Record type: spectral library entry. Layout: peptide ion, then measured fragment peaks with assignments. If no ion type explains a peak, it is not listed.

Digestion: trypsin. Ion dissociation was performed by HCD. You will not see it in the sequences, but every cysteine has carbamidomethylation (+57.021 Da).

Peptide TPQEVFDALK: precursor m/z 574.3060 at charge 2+
86.097:100 "L/I immonium"
120.081:59 "F immonium"
129.102:48 "y1-H2O"
84.081:44 "K-NH3 immonium"
147.113:30 "y1"
84.045:25 "E-H2O immonium"
130.086:21 "y1-NH3"
101.071:18 "Q immonium"
171.112:10 "a2"
102.055:10 "E immonium"
260.196:7 "y2"
331.233:5 "y3"
334.140:5 "int. FDA"
199.108:5 "b2"
88.040:4 "D immonium"
355.161:4 "int. PQE"
593.331:4 "y5"
821.438:4 "y7"
181.097:4 "b2-H2O"
Chance of being right: 99%

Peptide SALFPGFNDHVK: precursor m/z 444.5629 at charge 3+
86.097:100 "L/I immonium"
70.066:79 "P immonium"
120.081:78 "F immonium"
131.082:44 "a2"
72.081:29 "V immonium"
110.072:26 "H immonium"
84.081:20 "K-NH3 immonium"
159.077:16 "b2"
129.102:15 "y1-H2O"
87.056:13 "N immonium"
147.113:10 "y1"
130.086:9 "y1-NH3"
155.081:8 "int. PG"
127.087:7 "int. PG-CO"
237.135:5 "int. HV"
74.061:4 "y1^2"
816.403:4 "y7"
157.134:4 "int. AL-CO"
383.239:4 "y3"
668.278:4 "int. PGFNDH"
209.140:3 "int. HV-CO"
531.220:3 "int. PGFND"
246.181:3 "y2"
272.159:3 "b3"
88.040:3 "D immonium"
367.135:2 "int. NDH"
253.092:2 "int. DH"
185.129:2 "int. AL"
Chance of being right: 98%